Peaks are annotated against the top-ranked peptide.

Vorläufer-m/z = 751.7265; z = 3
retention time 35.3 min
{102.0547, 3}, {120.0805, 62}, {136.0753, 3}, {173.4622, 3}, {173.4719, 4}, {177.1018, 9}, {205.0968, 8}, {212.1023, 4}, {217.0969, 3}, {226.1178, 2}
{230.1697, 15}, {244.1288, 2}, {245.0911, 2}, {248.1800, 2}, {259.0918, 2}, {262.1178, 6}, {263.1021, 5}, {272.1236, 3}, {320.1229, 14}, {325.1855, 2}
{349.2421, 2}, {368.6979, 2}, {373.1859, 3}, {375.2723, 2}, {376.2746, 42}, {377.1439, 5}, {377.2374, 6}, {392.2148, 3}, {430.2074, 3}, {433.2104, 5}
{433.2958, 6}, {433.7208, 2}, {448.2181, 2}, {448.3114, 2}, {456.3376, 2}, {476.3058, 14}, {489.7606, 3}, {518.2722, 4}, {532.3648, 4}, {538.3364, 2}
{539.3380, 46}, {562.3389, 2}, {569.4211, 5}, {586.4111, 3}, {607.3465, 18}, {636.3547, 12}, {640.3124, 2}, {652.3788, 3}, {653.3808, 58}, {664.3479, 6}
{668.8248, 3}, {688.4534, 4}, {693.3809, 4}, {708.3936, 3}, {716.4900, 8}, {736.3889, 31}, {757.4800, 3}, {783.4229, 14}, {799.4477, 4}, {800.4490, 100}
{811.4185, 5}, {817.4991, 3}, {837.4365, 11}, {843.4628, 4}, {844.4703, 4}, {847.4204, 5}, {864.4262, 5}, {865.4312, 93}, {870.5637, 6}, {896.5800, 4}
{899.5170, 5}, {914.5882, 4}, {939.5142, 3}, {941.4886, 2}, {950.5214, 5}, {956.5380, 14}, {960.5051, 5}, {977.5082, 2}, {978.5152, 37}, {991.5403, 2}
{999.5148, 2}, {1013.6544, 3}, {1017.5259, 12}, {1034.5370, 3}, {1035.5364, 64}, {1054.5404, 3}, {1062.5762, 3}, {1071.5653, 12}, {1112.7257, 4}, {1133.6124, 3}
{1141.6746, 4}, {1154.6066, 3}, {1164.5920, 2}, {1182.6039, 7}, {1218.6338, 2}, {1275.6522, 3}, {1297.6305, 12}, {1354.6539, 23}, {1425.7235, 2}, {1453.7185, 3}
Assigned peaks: y1 = 376.2746, y2 = 539.3380, y3 = 653.3808, y4 = 800.4490, y5 = 899.5170, y6 = 956.5380, y7 = 1071.5653, y8 = 1218.6338, y9 = 1275.6522, b1 = 377.2374, b2 = 476.3058, b3 = 607.3465, b4 = 736.3889, b5 = 865.4312, b6 = 978.5152, b7 = 1035.5364, b8 = 1182.6039, b9 = 1297.6305, b10 = 1354.6539, b11 = 1453.7185, y3-NH3 = 636.3547, y4-NH3 = 783.4229, y4-NH3++ = 392.2148, y6-NH3 = 939.5142, y7-NH3 = 1054.5404, b5-H2O = 847.4204, b6-H2O = 960.5051, b7-H2O = 1017.5259, b8-H2O = 1164.5920, a1 = 349.2421, a2 = 448.3114, a4 = 708.3936, a5 = 837.4365, a6 = 950.5214, a8 = 1154.6066, a11 = 1425.7235, int. GF-CO = 177.1018, int. GF = 205.0968, int. EE = 259.0918, int. FN = 262.1178, int. FD = 263.1021, int. DGV = 272.1236, int. GFD = 320.1229, int. GFDG = 377.1439, int. LGFD = 433.2104, immonium E = 102.0547, immonium F = 120.0805, immonium Y = 136.0753, whole tag = 230.1697
First choice: [+229.1629]-FVMEELGFDGVFNYK[+229.1629] (prob. 0.99)
Modified residues: a TMT 6/10/11-plex tag on the N-terminus and a TMT 6/10/11-plex tag on K15 | Chemical formula: C101[13C]8H159N19[15N]2O28S | Calculated monoisotopic mass: 2252.1593 Da | Mass error: -0.7 ppm | Explained intensity: 83% | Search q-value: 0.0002 | Protein match: Dehydrogenase FUB6 (CTHT_0049510, G0SBA4) | Location: 204-218 | Organism: Chaetomium thermophilum | Observed mass: 2252.158 Da
Likely also present: [+229.1629]-IGPLFLPC[+57.0215]SFTVMEGK[+229.1629], 3+, precursor 752.08. Ions: y2 = 433.2958, y3 = 562.3389, y4 = 693.3809, b5 = 757.4800, b6 = 870.5637

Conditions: The sample was obtained from Thermochaetoides thermophila. Recorded for this sample: strain: CGMCC 3.17990; material: mycelium; medium: CCM medium; time: 3 days growth; temperature: 30, 50 and 55 °C mixed in one TMT set; fraction: 10. The digesting enzyme was trypsin. Mass spectrometer: Q Exactive Plus. Fragmentation method: HCD.